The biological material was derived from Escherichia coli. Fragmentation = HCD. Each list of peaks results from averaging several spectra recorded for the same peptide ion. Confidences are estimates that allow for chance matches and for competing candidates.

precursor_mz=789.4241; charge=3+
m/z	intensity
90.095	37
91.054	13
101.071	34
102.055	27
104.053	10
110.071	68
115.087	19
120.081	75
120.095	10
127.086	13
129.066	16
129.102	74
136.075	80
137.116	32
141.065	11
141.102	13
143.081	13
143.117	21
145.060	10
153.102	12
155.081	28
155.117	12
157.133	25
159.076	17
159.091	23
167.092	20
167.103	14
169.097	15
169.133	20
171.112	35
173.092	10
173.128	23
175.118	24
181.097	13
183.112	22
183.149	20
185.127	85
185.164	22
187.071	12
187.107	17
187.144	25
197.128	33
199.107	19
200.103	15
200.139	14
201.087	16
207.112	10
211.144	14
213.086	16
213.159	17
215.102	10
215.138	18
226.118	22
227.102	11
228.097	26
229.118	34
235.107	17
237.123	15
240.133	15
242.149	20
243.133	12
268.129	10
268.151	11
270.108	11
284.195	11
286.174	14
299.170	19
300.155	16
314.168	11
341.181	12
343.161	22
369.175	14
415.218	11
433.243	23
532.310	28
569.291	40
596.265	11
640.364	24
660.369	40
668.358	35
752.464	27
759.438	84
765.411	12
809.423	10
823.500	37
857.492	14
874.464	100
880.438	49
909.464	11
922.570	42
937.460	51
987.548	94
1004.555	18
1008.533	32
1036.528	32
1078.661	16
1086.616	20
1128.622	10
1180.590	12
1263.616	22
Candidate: DSSLR[Label:13C(6)15N(4)]VPNGVSGTVIDVQVFTR[Label:13C(6)15N(4)] (99%)
Chemical formula: C89[13C]12H168N22[15N]8O34; Monoisotopic mass: 2365.2505 Da; Matched intensity: 31%; Source protein: DNA-directed RNA polymerase subunit beta (rpoB, P0A8V2); Residues: 915-936; Species: Escherichia coli; Order not shown by the fragments: D1-R5, N8-T13
Peak identities:
imm(Q)	101.071
imm(F)	120.081
y1+	185.127
y2+	286.174
int DVQ	343.161
y3+	433.243
y4+	532.310
b5+	569.291
a6+	640.364
y5+	660.369
b6+	668.358
y6+	759.438
b7+	765.411
y7+	874.464
b18-NH3++	909.464
y8+	987.548
y9+	1086.616
b13-NH3+	1263.616